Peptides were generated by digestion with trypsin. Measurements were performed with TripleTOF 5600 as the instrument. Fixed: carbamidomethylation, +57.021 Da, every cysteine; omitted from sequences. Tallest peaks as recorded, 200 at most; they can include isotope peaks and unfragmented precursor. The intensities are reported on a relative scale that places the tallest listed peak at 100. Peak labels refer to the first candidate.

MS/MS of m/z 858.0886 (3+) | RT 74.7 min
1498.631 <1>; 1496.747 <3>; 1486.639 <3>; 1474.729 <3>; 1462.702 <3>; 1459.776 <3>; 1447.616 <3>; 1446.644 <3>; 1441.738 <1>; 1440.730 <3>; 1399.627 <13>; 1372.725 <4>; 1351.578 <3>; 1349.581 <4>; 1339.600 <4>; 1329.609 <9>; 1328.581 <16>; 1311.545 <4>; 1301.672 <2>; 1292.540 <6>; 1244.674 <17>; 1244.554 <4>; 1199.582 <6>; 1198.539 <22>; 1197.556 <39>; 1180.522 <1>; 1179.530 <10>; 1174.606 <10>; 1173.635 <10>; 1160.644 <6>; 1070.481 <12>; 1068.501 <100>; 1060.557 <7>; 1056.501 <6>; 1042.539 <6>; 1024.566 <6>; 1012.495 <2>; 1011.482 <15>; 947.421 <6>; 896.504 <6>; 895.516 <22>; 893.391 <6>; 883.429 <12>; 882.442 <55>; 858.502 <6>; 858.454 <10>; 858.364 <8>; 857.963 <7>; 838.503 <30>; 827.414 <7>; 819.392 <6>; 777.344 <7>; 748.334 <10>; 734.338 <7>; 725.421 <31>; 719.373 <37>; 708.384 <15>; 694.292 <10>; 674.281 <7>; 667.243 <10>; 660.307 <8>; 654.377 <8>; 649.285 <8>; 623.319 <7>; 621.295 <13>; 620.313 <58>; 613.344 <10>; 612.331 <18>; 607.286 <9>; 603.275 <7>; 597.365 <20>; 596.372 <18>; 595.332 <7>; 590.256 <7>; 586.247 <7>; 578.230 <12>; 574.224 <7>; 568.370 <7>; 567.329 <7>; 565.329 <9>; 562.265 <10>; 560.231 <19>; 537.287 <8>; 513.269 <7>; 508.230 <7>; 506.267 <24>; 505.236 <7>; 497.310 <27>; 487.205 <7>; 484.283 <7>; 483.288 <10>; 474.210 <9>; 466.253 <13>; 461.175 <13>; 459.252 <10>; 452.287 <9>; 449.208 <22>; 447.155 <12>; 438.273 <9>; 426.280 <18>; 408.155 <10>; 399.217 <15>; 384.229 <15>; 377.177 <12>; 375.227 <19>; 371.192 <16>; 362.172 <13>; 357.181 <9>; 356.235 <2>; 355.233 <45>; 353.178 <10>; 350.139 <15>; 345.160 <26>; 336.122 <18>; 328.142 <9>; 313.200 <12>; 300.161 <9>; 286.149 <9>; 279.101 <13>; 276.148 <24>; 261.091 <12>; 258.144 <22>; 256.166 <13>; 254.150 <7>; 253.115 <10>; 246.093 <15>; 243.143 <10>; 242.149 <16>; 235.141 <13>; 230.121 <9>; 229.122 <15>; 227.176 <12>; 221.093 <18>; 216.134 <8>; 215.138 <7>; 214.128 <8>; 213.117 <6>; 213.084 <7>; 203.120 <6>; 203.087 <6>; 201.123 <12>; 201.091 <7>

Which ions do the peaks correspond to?
| m/z | ion |
|---|---|
| 375.227 | y3+ |
| 506.267 | y4+ |
| 620.313 | y5+ |
| 719.373 | y6+ |
| 882.442 | y7+ |
| 1011.482 | y8+ |
| 1068.501 | y9+ |
| 1197.556 | y10+ |
| 1328.581 | y11+ |
| 1399.627 | y12+ |
| 227.176 | b2+ |
| 355.233 | b3+ |
| 426.280 | b4+ |
| 497.310 | b5+ |
| 596.372 | b6+ |
| 725.421 | b7+ |
| 838.503 | b8+ |
| 895.516 | b9+ |
| 1173.635 | b11+ |
| 1244.674 | b12+ |
| 258.144 | y2-H2O+ |
| 603.275 | y5-NH3+ |
| 1179.530 | y10-H2O+ |
| 1311.545 | y11-NH3+ |
| 708.384 | b7-NH3+ |
| 203.087 | internal AM |
| 221.093 | internal GY |
| 242.149 | internal LQ |
| 246.093 | internal NM |
| 261.091 | internal ME |
| 336.122 | internal GYD |
| 345.160 | internal VNM |
| 371.192 | internal AAVE |
| 447.155 | internal DAME |
| 356.235 | b3+ isotope |

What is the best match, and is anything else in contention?
ILQAAVEIGYDAMEGEYVNMVEK, 90%

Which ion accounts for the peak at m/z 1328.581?
The ion y11+ gives the peak at m/z 1328.581; it corresponds to the last 11 residues (MEGEYVNMVEK), charge 1+.

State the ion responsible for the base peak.
The ion y9+ gives the peak at m/z 1068.501; it corresponds to the last 9 residues (GEYVNMVEK), charge 1+.